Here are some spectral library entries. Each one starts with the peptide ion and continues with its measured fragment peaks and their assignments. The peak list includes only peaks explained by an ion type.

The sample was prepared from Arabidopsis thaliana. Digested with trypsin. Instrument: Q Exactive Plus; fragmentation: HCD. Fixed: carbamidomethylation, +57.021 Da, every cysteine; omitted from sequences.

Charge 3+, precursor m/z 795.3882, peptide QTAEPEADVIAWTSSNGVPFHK
mz=528.293 y=100 label=y4
mz=159.091 y=74 label=Imm-W
mz=413.166 y=65 label=b4-NH3
mz=284.171 y=34 label=y2
mz=110.072 y=30 label=Imm-H
mz=201.087 y=26 label=int AE
mz=512.234 y=26 label=int PEADV
mz=227.102 y=24 label=int EP
mz=824.340 y=24 label=b8-H2O
mz=102.055 y=22 label=Imm-E
mz=298.139 y=21 label=int AEP
mz=266.160 y=20 label=y2-H2O
mz=923.408 y=20 label=b9-H2O
mz=382.187 y=19 label=int PFH
mz=412.182 y=19 label=b4-H2O
mz=230.112 y=16 label=b2
mz=684.383 y=16 label=y6
mz=1073.537 y=14 label=y10
mz=842.351 y=13 label=b8
mz=212.103 y=13 label=b2-H2O
mz=430.194 y=12 label=b4
mz=1331.650 y=11 label=y12 M+1
mz=972.489 y=11 label=y9
mz=510.284 y=11 label=y4-H2O
mz=1260.611 y=10 label=y11 M+1
mz=941.419 y=10 label=b9
mz=199.107 y=10 label=int EP-CO
mz=625.319 y=9 label=int PEADVI
mz=1107.529 y=9 label=b11-H2O
mz=1330.651 y=9 label=y12
mz=283.140 y=8 label=b3-H2O
mz=1259.615 y=8 label=y11
mz=202.118 y=8 label=a2
mz=213.087 y=7 label=b2-NH3
mz=101.071 y=7 label=a1
mz=258.125 y=7 label=int AW
mz=129.102 y=7 label=y1-H2O
mz=1036.493 y=6 label=b10-H2O
mz=147.113 y=6 label=y1
mz=173.092 y=6 label=int TA
mz=431.243 y=6 label=y3
mz=885.455 y=6 label=y8
mz=286.139 y=6 label=int ADV
mz=284.124 y=6 label=b3-NH3
mz=301.150 y=5 label=b3
Assignment confidence: confident, 99%

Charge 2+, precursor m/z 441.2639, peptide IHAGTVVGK
mz=110.072 y=100 label=Imm-H
mz=129.102 y=68 label=y1-H2O
mz=251.150 y=59 label=b2
mz=204.134 y=58 label=y2
mz=384.722 y=43 label=y8 2+
mz=631.377 y=31 label=y7
mz=147.113 y=28 label=y1
mz=303.202 y=28 label=y3
mz=130.086 y=26 label=y1-NH3
mz=223.155 y=23 label=a2
mz=209.103 y=22 label=int HA
mz=186.124 y=17 label=y2-H2O
mz=329.182 y=14 label=int AGTV
mz=560.340 y=13 label=y6
mz=240.134 y=12 label=int GTV-H2O
mz=181.108 y=10 label=int HA-CO
mz=322.187 y=10 label=b3
mz=212.102 y=9 label=int AGT-H2O
mz=230.114 y=9 label=int AGT
mz=258.145 y=8 label=int GTV
mz=462.247 y=8 label=b5-H2O
mz=187.108 y=7 label=y2-NH3
mz=480.255 y=6 label=b5
mz=579.325 y=6 label=b6
mz=367.173 y=5 label=int HAGT
mz=101.108 y=4 label=Imm-K
Assignment confidence: confident, 99%

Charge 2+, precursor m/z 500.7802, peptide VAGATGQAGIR
mz=830.445 y=100 label=y9
mz=143.118 y=78 label=a2
mz=702.388 y=60 label=y7
mz=175.119 y=60 label=y1
mz=171.112 y=52 label=b2
mz=228.134 y=48 label=b3
mz=601.341 y=47 label=y6
mz=901.484 y=43 label=y10
mz=416.260 y=20 label=y4
mz=129.066 y=19 label=int AG
mz=158.092 y=18 label=y1-NH3
mz=101.071 y=16 label=Imm-Q
mz=773.429 y=12 label=y8
mz=271.176 y=11 label=y2-NH3
mz=155.081 y=10 label=int AT-H2O
mz=345.223 y=10 label=y3
mz=159.076 y=10 label=int TG
mz=131.081 y=9 label=int TG-CO
mz=200.103 y=9 label=int QA
mz=269.124 y=8 label=int TGQ-H2O
mz=544.319 y=8 label=y5
mz=812.439 y=8 label=y9-H2O
mz=230.113 y=8 label=int GAT
mz=141.065 y=7 label=int TG-H2O
mz=378.211 y=7 label=y8-H2O 2+
mz=145.097 y=7 label=int AT-CO
mz=406.720 y=6 label=y9-H2O 2+
mz=173.092 y=6 label=int AT
mz=186.087 y=6 label=int GQ
mz=342.692 y=6 label=y7-H2O 2+
mz=212.102 y=6 label=int GAT-H2O
mz=399.234 y=5 label=y4-NH3
mz=287.135 y=5 label=int TGQ
mz=584.312 y=5 label=y6-NH3
mz=112.087 y=4 label=Imm-R-NH3
Assignment confidence: confident, 99%

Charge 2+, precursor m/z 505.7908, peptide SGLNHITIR
mz=175.119 y=100 label=y1
mz=110.072 y=65 label=Imm-H
mz=502.334 y=51 label=y4
mz=389.250 y=46 label=y3
mz=639.393 y=35 label=y5
mz=753.439 y=25 label=y6
mz=158.092 y=22 label=y1-NH3
mz=320.200 y=22 label=y5 2+
mz=112.087 y=12 label=Imm-R-NH3
mz=258.144 y=12 label=b3
mz=368.708 y=12 label=y6-NH3 2+
mz=365.193 y=11 label=int LNH
mz=145.060 y=8 label=b2
mz=736.411 y=8 label=y6-NH3
Assignment confidence: confident, 99%